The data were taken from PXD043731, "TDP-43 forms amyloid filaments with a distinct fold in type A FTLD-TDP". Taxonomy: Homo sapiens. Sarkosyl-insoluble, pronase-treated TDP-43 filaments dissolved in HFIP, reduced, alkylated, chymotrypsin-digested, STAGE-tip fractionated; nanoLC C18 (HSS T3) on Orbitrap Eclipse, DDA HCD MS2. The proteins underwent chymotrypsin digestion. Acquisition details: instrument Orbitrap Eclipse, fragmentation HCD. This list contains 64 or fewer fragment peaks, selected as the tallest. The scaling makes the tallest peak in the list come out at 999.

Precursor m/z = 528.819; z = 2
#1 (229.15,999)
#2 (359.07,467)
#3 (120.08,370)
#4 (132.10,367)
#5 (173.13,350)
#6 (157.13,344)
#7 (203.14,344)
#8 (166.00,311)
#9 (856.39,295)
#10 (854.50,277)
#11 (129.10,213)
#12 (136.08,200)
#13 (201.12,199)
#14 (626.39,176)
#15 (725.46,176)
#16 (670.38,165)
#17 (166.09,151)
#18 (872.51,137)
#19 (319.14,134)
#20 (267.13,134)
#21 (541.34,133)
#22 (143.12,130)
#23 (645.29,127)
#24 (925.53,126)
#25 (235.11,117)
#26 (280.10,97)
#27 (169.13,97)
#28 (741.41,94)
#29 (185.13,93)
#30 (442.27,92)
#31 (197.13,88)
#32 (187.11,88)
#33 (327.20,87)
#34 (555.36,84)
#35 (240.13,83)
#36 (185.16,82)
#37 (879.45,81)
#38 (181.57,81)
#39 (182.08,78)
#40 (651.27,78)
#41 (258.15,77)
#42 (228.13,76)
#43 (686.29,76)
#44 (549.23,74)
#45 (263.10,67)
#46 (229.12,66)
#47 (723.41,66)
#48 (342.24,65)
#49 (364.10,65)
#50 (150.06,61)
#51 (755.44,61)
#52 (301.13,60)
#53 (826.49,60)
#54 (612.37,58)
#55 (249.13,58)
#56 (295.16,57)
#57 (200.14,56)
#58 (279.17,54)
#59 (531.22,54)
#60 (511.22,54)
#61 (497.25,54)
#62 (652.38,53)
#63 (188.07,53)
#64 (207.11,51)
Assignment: AIEKLAVEAL (99%)
Chemical formula: C48H85N11O15
Calculated mass: 1055.6227 Da
Backbone bonds with an ion: 7 of 9
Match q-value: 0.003
Taxon: Homo sapiens
Fragment assignments: y1 = 132.10; a2 = 157.13; y2 = 203.14; b8 = 854.50; b6 = 626.39; b7 = 725.46; y8 = 872.51; b9 = 925.53; b2 = 185.13; b4 = 442.27; b5 = 555.36